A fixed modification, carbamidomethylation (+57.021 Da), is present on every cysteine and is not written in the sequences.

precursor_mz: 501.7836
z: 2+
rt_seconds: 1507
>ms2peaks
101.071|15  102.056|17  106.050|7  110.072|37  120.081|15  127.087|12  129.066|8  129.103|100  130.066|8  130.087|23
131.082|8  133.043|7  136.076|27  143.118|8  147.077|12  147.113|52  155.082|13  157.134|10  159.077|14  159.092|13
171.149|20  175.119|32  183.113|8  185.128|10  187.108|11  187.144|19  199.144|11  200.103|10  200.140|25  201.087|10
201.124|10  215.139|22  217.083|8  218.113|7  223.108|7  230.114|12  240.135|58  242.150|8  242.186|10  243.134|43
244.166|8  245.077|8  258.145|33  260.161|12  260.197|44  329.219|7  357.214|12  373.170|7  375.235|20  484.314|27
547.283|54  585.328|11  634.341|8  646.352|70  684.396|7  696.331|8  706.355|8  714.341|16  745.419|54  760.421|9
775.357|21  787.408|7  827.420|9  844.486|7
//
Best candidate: ASVVVGDVTR
Probability correct: 0.99
Modified residues: none
Theoretical neutral mass: 1001.5506 Da
Bond coverage: 6 of 9
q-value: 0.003
Fragment ions: 646.352 (y(6)) | 240.135 (b(3)-H2O) | 745.419 (y(7)) | 547.283 (y(5)) | 258.145 (b(3)) | 175.119 (y(1)) | 375.235 (y(3)) | 159.077 (b(2)) | 357.214 (b(4)) | 131.082 (a(2)) | 329.219 (a(4)) | 373.170 (int GDVT) | 844.486 (y(8))

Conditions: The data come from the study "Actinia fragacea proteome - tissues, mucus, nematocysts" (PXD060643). The sample analysed here came from Actinia fragacea. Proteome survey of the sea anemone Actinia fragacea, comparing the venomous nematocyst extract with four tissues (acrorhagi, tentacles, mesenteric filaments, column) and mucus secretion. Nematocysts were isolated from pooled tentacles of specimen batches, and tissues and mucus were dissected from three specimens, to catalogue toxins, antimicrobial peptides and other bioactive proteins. The sample: extract: SDT buffer protein extract, trypsin digest. Enzyme: trypsin. For these measurements the instrument was Q Exactive HF and fragmentation was done by HCD.